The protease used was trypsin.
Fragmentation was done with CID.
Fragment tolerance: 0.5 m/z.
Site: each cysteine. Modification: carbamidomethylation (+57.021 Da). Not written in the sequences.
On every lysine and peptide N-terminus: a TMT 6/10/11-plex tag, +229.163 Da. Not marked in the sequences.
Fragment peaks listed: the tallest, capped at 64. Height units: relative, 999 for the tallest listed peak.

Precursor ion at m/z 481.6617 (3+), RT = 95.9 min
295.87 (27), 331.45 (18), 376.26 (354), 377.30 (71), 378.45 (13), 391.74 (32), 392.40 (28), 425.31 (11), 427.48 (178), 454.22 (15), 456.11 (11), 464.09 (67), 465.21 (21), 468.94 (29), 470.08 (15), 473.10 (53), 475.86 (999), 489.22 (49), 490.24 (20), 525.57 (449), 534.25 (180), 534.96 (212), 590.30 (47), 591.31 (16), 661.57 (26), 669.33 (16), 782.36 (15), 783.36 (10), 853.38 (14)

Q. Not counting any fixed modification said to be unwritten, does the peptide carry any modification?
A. Modifications to report: none.

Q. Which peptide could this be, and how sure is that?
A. LLNVLATIK
Conf.: 99%

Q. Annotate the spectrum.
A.
y3++ 295.87
y1 376.26
y1 13C 377.30
b5++ 391.74
b6++ 427.48
b7-H2O++ 468.94
p-H2O+++ 475.86
y2 489.22
y2 13C 490.24
b8-H2O++ 525.57
b8++ 534.25
y3 590.30
y3 13C 591.31
y4 661.57
b4 669.33

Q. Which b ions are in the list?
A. b4, b5, b6 and b8.

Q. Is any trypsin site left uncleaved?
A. Missed sites: 0.